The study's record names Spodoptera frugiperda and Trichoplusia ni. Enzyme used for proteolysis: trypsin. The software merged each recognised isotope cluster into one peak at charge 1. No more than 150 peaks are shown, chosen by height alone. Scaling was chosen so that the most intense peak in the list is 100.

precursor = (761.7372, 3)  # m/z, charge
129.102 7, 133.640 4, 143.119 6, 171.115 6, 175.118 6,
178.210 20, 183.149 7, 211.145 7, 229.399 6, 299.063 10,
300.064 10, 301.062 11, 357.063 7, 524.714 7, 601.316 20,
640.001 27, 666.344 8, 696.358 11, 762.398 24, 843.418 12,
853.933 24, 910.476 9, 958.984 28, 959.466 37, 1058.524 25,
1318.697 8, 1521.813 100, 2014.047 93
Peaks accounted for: 175.12 [y1], 601.32 [y6], 959.47 [y9], 1058.52 [y10], 1318.70 [y12], 853.93 [y16++], 910.48 [y17++], 958.98 [y18++], 2014.05 [y19], 171.12 [b2], 143.12 [a2], 211.15 [int(PL)]
Assignment: GLVPPLATTDFIVDDKGNASPR
Estimated confidence: 0.90
Modified residues: none
Elemental formula: C101H163N27O33
Source protein: Protein transport protein Sec24C isoform X1 (LOC113498362, A0A7E5W0N1)
Order not shown by the fragments: G1-L2, A7-D10, F11-I12, D14-K16, G17-P21